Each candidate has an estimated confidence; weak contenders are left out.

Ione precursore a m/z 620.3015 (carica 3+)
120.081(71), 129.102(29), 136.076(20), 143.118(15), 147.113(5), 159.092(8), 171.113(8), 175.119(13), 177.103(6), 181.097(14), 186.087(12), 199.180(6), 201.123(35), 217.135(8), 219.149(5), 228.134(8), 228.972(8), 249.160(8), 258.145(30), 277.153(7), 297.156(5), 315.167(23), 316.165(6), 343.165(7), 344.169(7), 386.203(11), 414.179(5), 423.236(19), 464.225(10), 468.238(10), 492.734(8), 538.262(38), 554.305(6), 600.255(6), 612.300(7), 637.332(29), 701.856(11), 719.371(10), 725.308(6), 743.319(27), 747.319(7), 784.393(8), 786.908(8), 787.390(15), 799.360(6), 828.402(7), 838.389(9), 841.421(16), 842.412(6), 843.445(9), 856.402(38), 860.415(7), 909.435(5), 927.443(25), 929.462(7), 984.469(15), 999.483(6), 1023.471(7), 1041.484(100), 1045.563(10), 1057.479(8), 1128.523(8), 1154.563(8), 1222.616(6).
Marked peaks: 175.119: y1+ +R, 423.236: y3+ +TF, 538.262: y4+ +D, 637.332: y5+ +V, 784.393: y6+ +F, 841.421: y7+ +G, 999.483: y9+ +AS, 600.255: b4+, 747.319: b5+ +F, 860.415: b6+ +L, 828.402: y14-NH3++, 842.412: b6-H2O+, 1057.479: b9-H2O+, 414.179: internal FHE, 120.081: F immonium, 159.092: W immonium
ID: WFHEFLASGFVDTFR - 99%
Explained intensity: 28%
Backbone bonds with an ion: 9 of 14
Neutral mass: 1857.883 Da

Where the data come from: Conditions of this sample: organism: Metallosphaera javensis; material: whole cells; treatment: none (host monoculture). Proteins were digested with trypsin. Instrument = Orbitrap Exploris 480; fragmentation = HCD.